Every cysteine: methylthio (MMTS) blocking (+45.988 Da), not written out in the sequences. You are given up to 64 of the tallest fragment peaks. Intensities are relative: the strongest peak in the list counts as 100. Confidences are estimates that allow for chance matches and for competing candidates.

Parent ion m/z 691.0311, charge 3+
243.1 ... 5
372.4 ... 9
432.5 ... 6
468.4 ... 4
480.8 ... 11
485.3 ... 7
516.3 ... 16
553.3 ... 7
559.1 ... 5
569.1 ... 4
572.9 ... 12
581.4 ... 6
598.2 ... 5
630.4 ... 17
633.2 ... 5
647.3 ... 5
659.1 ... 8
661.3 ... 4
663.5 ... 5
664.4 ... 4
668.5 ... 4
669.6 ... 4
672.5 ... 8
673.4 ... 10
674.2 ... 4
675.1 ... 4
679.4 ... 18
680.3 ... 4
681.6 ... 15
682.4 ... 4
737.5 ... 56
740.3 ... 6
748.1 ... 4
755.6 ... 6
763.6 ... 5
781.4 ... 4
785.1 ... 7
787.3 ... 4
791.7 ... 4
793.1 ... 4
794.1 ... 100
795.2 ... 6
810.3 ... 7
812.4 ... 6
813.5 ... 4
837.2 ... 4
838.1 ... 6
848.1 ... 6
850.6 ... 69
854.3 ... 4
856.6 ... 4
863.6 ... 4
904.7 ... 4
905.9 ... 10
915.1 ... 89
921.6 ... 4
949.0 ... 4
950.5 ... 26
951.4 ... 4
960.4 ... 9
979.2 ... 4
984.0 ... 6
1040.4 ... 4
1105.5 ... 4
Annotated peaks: 863.6 y7; 960.4 y8; 480.8 y8++; 516.3 y9++; 572.9 y10++; 630.4 y11++; 737.5 y13++; 794.1 y14++; 850.6 y15++; 915.1 y16++; 950.5 y17++; 979.2 y18++; 243.1 b3; 372.4 b4; 485.3 b5; 598.2 b6; 812.4 b8; 673.4 b13++; 905.9 y16-H2O++; 813.5 b8 isotope
Match: NGAEILTLDIAPHYYPVGK - confident, 99%
Mods: none; Chemical formula: C96H147N23O28; Monoisotopic mass: 2070.0786 Da; Precursor mass error: -3.4 ppm; Bond coverage: 12 of 18; Protein: Aminomethyltransferase, mitochondrial (BEMITA_LOCUS12471, A0A9P0F6K0); Organism: Bemisia tabaci; Precursor neutral mass: 2070.071 Da; Stretches of unproven order: T7-L8, Y14-K19

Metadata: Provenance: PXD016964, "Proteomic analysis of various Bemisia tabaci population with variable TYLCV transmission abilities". Organism of origin: Bemisia tabaci. Proteins were proteolysed with trypsin. Recorded on LTQ Orbitrap Velos. Fragment m/z values are accurate only to about 0.5.